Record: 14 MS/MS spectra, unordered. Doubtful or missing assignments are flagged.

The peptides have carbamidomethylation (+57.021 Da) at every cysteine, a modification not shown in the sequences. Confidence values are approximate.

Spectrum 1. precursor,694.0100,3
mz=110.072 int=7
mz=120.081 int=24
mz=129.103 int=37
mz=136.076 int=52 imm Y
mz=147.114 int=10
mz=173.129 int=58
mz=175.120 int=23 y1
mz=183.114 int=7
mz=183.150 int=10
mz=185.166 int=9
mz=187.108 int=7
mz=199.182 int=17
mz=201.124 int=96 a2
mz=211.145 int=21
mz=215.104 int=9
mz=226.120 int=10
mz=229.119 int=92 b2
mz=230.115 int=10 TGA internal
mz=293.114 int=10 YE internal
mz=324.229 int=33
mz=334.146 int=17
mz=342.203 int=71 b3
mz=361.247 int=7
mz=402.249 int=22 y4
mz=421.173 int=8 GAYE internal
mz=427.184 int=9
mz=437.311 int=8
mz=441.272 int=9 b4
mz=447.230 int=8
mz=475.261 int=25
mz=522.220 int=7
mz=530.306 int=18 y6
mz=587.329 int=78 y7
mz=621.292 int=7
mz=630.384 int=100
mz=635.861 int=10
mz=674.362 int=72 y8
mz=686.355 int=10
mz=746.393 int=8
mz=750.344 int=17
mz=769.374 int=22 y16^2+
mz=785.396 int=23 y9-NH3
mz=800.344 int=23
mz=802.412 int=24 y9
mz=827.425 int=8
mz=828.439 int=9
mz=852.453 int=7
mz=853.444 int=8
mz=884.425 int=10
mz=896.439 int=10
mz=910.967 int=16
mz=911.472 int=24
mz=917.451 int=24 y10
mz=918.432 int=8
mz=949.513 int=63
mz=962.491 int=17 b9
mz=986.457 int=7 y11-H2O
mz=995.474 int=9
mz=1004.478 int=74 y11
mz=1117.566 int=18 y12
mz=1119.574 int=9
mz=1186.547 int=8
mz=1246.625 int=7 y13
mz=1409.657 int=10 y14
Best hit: DLLVTGAYEISDQSGGAGGLR via the M+1 peak
Confidence in the match: very likely, 90%
Modifications: none

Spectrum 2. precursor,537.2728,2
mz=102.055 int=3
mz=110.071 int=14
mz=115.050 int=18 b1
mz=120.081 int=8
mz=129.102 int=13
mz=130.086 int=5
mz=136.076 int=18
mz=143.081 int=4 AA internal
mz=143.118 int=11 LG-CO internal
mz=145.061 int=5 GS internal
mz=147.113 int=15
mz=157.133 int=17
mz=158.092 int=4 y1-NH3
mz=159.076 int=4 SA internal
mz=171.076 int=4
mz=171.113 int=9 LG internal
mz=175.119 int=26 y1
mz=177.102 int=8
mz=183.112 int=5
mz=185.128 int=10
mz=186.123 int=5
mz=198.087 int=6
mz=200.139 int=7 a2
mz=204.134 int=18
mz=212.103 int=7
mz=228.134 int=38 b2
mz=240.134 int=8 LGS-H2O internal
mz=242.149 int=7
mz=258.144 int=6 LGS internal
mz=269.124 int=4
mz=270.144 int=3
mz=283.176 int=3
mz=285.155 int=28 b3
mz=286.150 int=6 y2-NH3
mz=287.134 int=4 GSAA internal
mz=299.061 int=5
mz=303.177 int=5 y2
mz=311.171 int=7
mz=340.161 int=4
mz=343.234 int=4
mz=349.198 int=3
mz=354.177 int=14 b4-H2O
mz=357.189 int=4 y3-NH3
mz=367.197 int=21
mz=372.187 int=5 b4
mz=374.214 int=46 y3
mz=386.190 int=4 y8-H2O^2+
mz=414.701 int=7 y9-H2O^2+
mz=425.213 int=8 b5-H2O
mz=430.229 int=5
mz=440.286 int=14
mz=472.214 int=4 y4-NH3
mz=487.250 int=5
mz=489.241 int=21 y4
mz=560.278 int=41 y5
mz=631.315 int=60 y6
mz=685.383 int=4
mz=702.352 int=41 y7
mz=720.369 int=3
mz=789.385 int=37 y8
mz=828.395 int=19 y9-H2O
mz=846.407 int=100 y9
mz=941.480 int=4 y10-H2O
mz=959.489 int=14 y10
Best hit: (+43.01)-ALGSAAADAQR
Confidence in the match: near certain, 99%
Modifications: carbamylation on the N-terminus
Error: +4.6 ppm

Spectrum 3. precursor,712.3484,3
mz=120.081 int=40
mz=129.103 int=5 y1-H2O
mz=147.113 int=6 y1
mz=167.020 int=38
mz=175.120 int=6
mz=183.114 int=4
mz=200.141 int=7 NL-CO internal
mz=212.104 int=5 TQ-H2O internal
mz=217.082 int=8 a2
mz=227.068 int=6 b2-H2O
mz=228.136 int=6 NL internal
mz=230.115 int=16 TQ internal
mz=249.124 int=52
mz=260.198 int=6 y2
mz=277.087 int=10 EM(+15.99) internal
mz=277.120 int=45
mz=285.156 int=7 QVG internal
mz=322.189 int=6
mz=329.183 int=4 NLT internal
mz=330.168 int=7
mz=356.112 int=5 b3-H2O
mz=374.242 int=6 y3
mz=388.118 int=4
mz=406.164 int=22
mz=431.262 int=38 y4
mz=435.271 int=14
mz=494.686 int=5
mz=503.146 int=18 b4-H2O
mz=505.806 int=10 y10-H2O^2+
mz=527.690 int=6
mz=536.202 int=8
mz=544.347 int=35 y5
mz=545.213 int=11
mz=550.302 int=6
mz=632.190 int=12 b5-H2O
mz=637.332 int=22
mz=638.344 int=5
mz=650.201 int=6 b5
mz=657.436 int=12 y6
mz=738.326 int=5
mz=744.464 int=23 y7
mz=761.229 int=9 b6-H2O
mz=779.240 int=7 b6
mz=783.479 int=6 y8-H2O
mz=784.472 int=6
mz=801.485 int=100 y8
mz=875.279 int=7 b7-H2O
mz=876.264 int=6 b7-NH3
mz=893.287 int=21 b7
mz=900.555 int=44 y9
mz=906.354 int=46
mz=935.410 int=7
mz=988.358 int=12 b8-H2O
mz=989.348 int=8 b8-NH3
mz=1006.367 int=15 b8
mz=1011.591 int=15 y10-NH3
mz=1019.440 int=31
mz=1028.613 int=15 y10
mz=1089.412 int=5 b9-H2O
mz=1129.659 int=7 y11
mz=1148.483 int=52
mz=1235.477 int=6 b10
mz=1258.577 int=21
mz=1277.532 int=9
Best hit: EDEM(+15.99)EENLTQVGSILGNLK
Confidence in the match: near certain, 99%
Modifications: oxidation on M4
Error: +6.3 ppm

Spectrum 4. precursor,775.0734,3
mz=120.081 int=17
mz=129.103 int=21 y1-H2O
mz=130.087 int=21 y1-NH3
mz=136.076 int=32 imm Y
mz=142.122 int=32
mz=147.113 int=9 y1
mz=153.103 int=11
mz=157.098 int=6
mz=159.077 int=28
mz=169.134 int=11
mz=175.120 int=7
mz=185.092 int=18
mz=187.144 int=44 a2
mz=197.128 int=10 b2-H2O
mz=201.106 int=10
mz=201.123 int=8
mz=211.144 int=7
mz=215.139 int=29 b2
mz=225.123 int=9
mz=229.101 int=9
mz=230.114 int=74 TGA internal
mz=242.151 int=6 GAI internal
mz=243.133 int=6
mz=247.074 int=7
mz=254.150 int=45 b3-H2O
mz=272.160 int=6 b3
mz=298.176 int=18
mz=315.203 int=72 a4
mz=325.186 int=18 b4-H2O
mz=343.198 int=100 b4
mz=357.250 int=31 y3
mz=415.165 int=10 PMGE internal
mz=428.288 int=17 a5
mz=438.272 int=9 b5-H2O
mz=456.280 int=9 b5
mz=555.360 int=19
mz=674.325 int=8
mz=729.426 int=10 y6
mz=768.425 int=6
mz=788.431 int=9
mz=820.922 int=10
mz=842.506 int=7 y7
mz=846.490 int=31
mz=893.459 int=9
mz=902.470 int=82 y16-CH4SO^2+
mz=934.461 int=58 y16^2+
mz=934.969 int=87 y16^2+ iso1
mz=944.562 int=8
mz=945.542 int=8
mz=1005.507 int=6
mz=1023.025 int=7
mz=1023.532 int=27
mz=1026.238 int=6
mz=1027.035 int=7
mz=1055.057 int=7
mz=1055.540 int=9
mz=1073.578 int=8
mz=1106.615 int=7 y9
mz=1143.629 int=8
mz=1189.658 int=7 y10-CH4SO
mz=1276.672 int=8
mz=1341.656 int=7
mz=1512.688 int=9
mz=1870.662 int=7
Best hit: ITGAIPMGELSM(+15.99)YTLSREPLK
Confidence in the match: likely, 70%
Close rivals: ITGAIPM(+15.99)GELSMYTLSREPLK, long shot, 20%
Too few site-determining ions to place the modification firmly.

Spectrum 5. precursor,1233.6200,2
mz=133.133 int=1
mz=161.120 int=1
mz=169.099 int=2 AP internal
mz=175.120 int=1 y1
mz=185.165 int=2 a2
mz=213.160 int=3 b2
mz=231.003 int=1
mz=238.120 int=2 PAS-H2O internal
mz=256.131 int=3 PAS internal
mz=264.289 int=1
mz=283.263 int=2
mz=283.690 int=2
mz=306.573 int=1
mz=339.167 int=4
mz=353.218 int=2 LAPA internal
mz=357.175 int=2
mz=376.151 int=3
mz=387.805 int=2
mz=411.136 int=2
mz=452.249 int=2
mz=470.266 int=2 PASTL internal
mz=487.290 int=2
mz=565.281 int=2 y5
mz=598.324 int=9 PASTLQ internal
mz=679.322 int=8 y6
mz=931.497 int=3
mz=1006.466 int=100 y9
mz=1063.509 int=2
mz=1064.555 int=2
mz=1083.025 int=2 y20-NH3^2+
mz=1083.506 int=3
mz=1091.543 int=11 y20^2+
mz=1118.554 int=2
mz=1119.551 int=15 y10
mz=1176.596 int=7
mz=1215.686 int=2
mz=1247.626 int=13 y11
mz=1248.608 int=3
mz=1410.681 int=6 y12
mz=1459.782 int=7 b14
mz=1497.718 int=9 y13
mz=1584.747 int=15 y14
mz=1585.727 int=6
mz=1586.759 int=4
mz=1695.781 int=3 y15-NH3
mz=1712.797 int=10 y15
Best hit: VLAPASTLQSSYQIPTENSMTAR via the M+1 peak
Confidence in the match: very likely, 90%
Modifications: none

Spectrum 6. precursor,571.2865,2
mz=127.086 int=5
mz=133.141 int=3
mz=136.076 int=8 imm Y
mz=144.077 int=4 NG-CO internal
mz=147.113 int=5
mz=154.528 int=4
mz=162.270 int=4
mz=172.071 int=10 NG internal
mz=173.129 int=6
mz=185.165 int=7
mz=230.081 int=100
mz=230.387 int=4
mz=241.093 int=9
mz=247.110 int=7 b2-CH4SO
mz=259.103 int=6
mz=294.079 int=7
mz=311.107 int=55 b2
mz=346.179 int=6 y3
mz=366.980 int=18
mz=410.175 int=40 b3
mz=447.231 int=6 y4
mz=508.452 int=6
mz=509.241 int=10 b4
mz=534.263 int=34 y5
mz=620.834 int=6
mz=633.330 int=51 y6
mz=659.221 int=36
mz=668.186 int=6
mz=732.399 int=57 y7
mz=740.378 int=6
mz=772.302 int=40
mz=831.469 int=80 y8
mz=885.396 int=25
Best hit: YM(+15.99)VVVSTNGR
Confidence in the match: near certain, 99%
Modifications: oxidation on M2
Error: -1.1 ppm

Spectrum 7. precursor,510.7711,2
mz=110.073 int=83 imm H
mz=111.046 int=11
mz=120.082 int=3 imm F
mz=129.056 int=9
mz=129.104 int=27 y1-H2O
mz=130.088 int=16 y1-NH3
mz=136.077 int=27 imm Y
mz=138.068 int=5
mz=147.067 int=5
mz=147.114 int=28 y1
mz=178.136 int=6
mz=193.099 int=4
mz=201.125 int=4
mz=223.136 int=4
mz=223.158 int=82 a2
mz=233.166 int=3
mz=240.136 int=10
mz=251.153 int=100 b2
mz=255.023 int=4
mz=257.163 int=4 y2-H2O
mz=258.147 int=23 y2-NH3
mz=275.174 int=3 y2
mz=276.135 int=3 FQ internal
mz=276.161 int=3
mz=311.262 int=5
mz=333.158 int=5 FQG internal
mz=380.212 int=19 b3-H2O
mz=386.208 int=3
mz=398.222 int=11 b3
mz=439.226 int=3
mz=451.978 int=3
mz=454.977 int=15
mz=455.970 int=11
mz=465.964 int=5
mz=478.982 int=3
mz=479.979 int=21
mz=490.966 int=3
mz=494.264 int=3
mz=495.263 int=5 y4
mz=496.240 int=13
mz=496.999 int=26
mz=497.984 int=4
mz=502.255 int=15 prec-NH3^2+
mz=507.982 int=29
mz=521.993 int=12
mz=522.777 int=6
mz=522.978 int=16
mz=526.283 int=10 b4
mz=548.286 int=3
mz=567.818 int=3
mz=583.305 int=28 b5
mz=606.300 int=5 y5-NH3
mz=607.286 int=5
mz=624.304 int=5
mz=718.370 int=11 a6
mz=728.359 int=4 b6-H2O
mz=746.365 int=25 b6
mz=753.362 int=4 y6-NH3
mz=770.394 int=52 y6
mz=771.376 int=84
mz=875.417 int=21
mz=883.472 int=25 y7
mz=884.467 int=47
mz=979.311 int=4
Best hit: HLFQGYQK
Confidence in the match: near certain, 99%
Modifications: none
Error: +8.6 ppm

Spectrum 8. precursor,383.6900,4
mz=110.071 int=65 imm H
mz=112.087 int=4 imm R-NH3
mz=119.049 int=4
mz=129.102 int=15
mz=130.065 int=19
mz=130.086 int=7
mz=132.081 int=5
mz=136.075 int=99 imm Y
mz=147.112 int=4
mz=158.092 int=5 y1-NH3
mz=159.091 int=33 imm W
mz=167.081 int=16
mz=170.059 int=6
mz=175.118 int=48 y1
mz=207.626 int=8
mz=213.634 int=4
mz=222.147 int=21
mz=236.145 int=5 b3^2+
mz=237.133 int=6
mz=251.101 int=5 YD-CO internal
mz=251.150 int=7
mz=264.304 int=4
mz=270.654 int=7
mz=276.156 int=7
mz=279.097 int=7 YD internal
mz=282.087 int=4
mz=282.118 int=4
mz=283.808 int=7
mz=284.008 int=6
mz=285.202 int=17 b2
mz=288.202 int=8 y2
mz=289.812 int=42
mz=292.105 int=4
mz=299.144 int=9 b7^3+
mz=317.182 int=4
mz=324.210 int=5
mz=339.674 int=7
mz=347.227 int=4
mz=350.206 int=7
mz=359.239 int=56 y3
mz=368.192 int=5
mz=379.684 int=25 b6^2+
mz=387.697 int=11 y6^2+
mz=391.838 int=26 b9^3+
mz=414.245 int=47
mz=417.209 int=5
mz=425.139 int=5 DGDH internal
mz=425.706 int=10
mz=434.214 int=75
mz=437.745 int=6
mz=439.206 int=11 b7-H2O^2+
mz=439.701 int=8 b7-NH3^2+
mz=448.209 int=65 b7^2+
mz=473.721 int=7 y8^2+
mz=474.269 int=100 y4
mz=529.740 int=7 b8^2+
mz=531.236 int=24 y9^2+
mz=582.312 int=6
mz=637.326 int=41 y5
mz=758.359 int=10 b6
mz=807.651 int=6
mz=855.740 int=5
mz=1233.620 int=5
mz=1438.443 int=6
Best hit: RKWDGDHYDALR
Confidence in the match: near certain, 99%
Modifications: none
Error: -1.2 ppm

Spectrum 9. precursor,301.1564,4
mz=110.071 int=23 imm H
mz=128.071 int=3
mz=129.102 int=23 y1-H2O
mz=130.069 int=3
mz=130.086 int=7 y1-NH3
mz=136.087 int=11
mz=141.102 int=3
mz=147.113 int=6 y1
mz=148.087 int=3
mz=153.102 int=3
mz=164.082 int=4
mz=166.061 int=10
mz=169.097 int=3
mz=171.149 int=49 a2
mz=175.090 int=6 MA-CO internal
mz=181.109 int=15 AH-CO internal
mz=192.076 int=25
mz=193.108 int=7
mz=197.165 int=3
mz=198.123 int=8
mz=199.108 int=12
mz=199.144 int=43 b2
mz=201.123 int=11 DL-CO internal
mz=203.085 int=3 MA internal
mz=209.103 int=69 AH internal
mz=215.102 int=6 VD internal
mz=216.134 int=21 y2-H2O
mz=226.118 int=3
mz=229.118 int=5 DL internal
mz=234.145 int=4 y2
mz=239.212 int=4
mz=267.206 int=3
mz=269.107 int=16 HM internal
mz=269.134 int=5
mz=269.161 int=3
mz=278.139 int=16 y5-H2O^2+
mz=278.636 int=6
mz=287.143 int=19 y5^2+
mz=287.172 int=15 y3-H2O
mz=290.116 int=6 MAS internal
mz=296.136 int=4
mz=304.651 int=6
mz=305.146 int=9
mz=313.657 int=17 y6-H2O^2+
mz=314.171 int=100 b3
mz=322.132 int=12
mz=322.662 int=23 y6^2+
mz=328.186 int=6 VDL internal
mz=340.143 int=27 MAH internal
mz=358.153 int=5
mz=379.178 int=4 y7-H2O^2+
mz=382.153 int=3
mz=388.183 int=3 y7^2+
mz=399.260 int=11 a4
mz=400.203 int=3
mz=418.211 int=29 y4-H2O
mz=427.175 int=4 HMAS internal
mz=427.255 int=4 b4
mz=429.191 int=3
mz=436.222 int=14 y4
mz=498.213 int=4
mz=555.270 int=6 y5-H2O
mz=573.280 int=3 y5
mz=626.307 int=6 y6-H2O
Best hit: VVDLMAHMASK
Confidence in the match: near certain, 99%
Modifications: none
Error: -2.5 ppm

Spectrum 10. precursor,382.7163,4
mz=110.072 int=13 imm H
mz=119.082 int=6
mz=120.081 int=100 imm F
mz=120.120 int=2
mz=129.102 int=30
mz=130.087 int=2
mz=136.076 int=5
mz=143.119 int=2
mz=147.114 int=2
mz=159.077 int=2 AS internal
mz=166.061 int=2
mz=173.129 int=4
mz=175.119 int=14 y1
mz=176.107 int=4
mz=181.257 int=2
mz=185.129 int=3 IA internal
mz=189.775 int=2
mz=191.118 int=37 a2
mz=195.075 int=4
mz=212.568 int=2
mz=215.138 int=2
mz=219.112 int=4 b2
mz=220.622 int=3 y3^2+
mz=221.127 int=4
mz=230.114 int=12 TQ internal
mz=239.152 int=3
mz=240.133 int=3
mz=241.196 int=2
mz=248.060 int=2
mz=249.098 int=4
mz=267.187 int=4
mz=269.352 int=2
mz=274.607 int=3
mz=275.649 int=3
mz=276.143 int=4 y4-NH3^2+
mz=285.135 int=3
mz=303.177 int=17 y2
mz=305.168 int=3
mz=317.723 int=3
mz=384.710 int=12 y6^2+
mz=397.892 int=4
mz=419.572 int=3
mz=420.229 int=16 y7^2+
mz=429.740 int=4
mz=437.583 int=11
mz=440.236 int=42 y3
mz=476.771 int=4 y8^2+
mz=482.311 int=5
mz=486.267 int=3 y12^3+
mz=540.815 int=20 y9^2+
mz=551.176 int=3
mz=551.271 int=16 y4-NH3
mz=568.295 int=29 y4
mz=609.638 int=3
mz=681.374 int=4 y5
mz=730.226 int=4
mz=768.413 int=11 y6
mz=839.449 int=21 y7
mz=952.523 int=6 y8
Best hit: AFTQKIASIQHQR
Confidence in the match: near certain, 99%
Modifications: none
Error: +2.8 ppm

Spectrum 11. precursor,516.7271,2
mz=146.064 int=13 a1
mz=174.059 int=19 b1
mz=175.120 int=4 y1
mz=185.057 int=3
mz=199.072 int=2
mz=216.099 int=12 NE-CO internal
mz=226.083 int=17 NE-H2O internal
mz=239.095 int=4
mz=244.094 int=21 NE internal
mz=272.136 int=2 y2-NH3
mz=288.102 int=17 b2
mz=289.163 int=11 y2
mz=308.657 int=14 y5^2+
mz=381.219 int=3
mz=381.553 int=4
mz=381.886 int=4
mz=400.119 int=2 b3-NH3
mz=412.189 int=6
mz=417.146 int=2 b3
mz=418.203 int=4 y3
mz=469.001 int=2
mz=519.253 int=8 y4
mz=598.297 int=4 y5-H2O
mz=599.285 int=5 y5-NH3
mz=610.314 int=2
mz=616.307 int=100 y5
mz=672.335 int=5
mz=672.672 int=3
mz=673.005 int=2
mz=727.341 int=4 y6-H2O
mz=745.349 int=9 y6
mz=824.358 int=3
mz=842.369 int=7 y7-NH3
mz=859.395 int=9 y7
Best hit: (+42.01)-MNEPTENR
Confidence in the match: near certain, 99%
Modifications: acetylation on the N-terminus
Error: +5.3 ppm

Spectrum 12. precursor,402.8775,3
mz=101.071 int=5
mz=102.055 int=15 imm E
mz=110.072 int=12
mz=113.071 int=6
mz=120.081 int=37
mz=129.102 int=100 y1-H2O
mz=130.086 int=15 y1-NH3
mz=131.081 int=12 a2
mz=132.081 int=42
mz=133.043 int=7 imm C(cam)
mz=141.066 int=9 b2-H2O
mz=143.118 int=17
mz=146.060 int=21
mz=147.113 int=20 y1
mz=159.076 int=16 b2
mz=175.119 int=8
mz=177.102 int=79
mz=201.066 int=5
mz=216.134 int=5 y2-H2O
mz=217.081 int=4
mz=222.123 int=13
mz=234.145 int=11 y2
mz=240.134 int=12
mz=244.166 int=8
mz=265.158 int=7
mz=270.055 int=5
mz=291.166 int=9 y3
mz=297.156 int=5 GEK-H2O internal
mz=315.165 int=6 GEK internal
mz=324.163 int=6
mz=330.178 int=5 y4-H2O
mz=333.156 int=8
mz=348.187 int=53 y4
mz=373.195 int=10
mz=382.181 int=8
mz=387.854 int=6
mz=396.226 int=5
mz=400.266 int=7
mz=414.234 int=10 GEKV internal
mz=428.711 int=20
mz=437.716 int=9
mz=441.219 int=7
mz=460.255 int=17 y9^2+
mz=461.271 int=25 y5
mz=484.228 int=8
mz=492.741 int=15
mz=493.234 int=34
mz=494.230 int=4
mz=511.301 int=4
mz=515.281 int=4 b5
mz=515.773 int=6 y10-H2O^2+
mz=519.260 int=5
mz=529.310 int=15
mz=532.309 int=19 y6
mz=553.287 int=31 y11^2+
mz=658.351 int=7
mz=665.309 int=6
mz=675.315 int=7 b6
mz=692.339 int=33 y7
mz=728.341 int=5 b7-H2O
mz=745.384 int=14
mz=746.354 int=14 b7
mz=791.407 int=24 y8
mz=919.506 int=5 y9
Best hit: TGEKVCALGGSK
Confidence in the match: near certain, 99%
Modifications: only the fixed ones
Error: +2.7 ppm

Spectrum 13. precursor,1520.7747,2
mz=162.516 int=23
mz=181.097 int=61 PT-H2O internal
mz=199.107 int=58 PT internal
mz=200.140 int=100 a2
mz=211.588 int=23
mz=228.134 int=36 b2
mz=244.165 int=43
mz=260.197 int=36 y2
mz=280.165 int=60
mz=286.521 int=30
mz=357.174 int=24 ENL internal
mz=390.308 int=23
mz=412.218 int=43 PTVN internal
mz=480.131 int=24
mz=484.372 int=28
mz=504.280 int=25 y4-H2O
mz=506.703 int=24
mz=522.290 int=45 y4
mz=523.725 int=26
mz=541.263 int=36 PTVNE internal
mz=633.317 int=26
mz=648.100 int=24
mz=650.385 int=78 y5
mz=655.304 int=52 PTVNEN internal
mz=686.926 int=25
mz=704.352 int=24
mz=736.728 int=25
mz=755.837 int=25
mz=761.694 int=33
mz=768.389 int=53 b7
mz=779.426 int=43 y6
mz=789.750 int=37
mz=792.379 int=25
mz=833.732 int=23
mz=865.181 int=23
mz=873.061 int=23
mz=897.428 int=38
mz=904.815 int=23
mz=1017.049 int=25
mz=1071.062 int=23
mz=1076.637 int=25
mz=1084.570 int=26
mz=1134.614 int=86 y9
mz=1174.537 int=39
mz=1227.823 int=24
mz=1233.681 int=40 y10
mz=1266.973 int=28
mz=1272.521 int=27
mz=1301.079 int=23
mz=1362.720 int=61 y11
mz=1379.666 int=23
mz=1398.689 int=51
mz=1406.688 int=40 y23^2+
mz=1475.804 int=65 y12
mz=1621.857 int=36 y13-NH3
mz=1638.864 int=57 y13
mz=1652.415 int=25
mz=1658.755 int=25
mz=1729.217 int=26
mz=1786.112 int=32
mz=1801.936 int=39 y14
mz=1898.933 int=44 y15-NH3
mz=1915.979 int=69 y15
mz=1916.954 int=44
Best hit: NIPTVNENLENYYLEVNQLEKFDIK via the M+1 peak
Confidence in the match: very likely, 90%
Modifications: none

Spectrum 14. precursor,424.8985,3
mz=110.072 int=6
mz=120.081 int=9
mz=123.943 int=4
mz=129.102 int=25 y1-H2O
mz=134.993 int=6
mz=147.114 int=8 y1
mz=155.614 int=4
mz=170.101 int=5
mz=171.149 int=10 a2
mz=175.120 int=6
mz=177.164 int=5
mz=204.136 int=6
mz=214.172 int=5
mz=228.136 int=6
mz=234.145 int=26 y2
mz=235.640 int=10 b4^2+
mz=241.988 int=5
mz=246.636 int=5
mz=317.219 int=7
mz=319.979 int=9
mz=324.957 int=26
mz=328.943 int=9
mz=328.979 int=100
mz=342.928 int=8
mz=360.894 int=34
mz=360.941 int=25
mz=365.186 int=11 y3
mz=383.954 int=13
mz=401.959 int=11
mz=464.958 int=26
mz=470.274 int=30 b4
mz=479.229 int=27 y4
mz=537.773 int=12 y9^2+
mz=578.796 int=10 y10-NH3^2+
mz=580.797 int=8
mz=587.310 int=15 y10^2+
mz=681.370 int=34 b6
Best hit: VVRDPNLNMSK
Confidence in the match: near certain, 99%
Modifications: none
Error: +6.3 ppm

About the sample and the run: Source species: Homo sapiens. Protease for the digest: trypsin. The experiment used HCD for fragmentation.